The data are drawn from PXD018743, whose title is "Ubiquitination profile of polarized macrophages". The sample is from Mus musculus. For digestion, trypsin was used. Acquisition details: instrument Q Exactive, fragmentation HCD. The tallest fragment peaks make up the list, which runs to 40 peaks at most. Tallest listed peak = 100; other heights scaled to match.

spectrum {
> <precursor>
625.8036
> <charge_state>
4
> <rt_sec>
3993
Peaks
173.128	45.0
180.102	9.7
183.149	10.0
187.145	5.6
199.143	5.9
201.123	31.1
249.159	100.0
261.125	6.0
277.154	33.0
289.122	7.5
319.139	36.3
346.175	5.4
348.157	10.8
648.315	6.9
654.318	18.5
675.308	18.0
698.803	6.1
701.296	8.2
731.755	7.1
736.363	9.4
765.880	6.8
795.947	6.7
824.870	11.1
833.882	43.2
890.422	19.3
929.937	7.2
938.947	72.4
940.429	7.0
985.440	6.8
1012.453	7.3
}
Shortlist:
1. YLSIM[Oxidation]PLGTIHC[Carbamidomethyl]IFHSTGHHY (strong)
Source protein: Oxysterol-binding protein 1 (Osbp, Q3B7Z2) | Organism: Mus musculus | Measured neutral mass: 2499.185 Da | Order not fixed by the main ion series: Y1-L2, S3-I4, G8-I13, F14-H15, S16-H19, H20-Y21
Peaks accounted for:
a2: 249.159
y16^2+: 938.947
LS-28 internal: 173.128
y14^2+: 833.882
y2: 319.139
b2: 277.154
LS internal: 201.123
y15^2+: 890.422
y17^3+: 675.308
y14-18^2+: 824.870
SIM[Oxidation] internal: 348.157
y6: 701.296
y17^2+: 1012.453
y16-18^2+: 929.937
y8: 985.440
IM[Oxidation] internal: 261.125
b3-18: 346.175